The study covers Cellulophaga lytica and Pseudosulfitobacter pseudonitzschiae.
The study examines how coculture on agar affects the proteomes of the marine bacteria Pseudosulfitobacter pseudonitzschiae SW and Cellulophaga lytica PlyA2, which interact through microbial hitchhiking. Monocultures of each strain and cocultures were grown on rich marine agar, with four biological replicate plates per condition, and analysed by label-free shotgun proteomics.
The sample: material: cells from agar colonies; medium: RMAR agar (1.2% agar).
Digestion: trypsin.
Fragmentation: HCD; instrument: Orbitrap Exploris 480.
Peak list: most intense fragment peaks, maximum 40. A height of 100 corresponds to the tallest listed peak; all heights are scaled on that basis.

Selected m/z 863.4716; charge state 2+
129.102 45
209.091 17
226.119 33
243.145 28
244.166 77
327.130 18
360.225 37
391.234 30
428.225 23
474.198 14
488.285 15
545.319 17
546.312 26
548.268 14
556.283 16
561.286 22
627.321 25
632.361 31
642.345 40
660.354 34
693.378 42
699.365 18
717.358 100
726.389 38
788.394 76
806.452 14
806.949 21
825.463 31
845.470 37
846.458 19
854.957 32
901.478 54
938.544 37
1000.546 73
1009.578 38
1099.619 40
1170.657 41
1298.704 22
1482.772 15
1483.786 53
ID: NKGQQAVVIAPNDFPK
Confidence: 0.99
Theoretical neutral mass: 1724.9210 Da
Matched intensity: 73%
Cleavages seen: 11 of 15
Organism: Cellulophaga lytica
Measured neutral mass: 1724.929 Da
Peak assignments:
244.166	y_2
391.234	y_3
717.358	y_6
788.394	y_7
901.478	y_8
1000.546	y_9
1099.619	y_10
1170.657	y_11
1298.704	y_12
1483.786	y_14
806.452	y_15 2+
243.145	b_2
428.225	b_4
556.283	b_5
627.321	b_6
726.389	b_7
825.463	b_8
938.544	b_9
1009.578	b_10
1482.772	b_14
129.102	y_1-H2O
226.119	b_2-NH3
854.957	precursor-NH3 2+
327.130	internal PND
474.198	internal PNDF
806.949	y_15 2+ isotope